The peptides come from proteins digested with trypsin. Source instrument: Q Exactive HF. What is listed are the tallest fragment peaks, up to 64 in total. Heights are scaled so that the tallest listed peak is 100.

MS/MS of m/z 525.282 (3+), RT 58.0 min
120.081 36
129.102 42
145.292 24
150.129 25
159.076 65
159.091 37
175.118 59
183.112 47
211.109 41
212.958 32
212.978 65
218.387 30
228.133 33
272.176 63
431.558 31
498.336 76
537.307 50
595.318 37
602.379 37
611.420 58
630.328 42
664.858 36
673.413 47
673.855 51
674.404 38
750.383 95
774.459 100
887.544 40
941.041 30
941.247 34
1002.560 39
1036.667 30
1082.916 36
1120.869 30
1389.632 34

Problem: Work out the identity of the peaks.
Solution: {"imm. W": 159.09, "y1": 175.12, "b2-NH3": 211.11, "b2": 228.13, "y9(2+)": 537.31, "y4": 602.38, "y5": 673.41, "y12(2+)": 673.86, "y6": 774.46, "y7": 887.54}

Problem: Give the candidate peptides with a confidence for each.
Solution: LNSADADLTAWIKR (prob. 99%)